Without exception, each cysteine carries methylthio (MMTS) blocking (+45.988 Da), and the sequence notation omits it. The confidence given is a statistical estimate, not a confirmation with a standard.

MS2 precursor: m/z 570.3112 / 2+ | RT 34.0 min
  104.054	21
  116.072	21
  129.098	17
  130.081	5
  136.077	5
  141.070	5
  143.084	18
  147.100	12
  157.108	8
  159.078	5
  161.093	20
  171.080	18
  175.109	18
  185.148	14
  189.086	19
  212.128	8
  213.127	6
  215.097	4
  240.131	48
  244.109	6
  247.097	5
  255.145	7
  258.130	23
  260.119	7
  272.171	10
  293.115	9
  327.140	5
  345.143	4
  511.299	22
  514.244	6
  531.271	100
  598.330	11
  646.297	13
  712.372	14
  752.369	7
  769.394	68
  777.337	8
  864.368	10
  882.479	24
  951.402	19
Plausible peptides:
* GTVIGNSPAAPR [99%]
PTMs: none; Calculated mass: 1138.6095 Da; Precursor error: -1.4 ppm; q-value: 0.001; Neutral mass: 1138.608 Da; Residues the ladder does not order: G1-T2, P8-A10, P11-R12
Fragment matches: 157.108 is y1-H2O, 159.078 is b2, 240.131 is b3-H2O, 255.145 is y2-NH3, 272.171 is y2, 511.299 is y5, 598.330 is y6, 712.372 is y7, 752.369 is y8-NH3, 769.394 is y8, 882.479 is y9
Probably mixed in: STSSMDPMQR/2 at m/z 570.24, with 189.086 is b2, 531.271 is y4, 646.297 is y5, 777.337 is y6, 864.368 is y7, 951.402 is y8

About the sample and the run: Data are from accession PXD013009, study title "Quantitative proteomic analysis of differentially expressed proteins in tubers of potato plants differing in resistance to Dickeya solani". Source organism: Solanum tuberosum. Sample conditions: material: tuber tissue. The enzyme used for digestion was trypsin. Measurements were performed with Q Exactive as the instrument.